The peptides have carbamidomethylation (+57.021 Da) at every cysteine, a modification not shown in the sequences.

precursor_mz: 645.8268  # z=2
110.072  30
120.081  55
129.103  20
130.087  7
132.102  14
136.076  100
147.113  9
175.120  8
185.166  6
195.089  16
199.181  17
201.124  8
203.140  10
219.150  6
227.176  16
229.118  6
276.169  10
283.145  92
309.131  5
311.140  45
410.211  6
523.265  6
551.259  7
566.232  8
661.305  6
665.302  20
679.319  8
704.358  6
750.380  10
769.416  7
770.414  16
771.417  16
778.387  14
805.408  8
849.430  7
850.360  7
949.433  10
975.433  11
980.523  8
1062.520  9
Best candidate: YFVEQGHNIAL
Match probability: 98%
Monoisotopic mass: 1289.6404 Da | Share of listed intensity explained: 61% | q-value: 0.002 | Source protein: Aspartate aminotransferase (FUG_LOCUS296850, A0A4U9FAG3) | Position in protein: 255-265 | Protein's organism: Gibberella zeae | Precursor neutral mass: 1289.639 Da | Cleavage: one end was not made by the enzyme
Fragment matches:
m/z 132.102: y1
m/z 203.140: y2
m/z 980.523: y9
m/z 311.140: b2
m/z 410.211: b3
m/z 975.433: b8
m/z 283.145: a2
m/z 195.089: int. GH
m/z 201.124: int. VE-CO
m/z 229.118: int. VE
m/z 309.131: int. GHN
m/z 110.072: imm(H)
m/z 120.081: imm(F)
m/z 136.076: imm(Y)

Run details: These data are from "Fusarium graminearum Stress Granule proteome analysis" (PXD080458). Sample species: Fusarium graminearum. Enzymatic digestion was performed using trypsin. MS instrument: Q Exactive.